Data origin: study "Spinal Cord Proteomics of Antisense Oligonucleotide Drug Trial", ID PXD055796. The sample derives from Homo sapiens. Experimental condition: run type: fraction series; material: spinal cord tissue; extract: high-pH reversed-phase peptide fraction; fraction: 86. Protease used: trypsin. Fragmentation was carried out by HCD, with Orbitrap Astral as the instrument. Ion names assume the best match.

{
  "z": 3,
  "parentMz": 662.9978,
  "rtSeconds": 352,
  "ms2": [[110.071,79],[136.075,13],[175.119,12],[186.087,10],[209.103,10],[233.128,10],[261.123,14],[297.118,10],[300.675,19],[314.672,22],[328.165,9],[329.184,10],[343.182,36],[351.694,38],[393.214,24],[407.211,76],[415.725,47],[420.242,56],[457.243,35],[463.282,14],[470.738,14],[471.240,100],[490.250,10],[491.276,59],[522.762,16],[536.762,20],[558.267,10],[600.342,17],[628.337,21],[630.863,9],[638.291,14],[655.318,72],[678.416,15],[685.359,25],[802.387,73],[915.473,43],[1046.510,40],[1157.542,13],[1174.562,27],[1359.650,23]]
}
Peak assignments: 110.071 is imm(H), 136.075 is imm(Y), 175.119 is y1, 186.087 is GQ internal, 209.103 is AH internal, 233.128 is PY-CO internal, 261.123 is PY internal, 314.672 is b3^2, 328.165 is y5^2, 343.182 is b4^2, 407.211 is b5^2, 420.242 is b1, 463.282 is a2, 471.240 is b6^2, 491.276 is b2, 536.762 is b7^2, 558.267 is y4, 600.342 is a3, 628.337 is b3, 638.291 is y5-NH3, 655.318 is y5, 685.359 is b4, 802.387 is y6, 915.473 is y7, 1046.510 is y8, 1157.542 is y9-NH3, 1174.562 is y9, 1359.650 is y11
Proposed peptide: (+304.21)-DAHGQQMIFPYYGR
Match probability: 0.99
Alternative assignments: nothing close
Chemical formula: C84[13C]7H132N22[15N]2O24S | Error: -1.4 ppm | Backbone bonds with an ion: 11 of 13 | Protein: Neurogenic locus notch homolog protein 1 (NOTCH1, P46531) | Protein positions: 1609-1622 | Taxon: Homo sapiens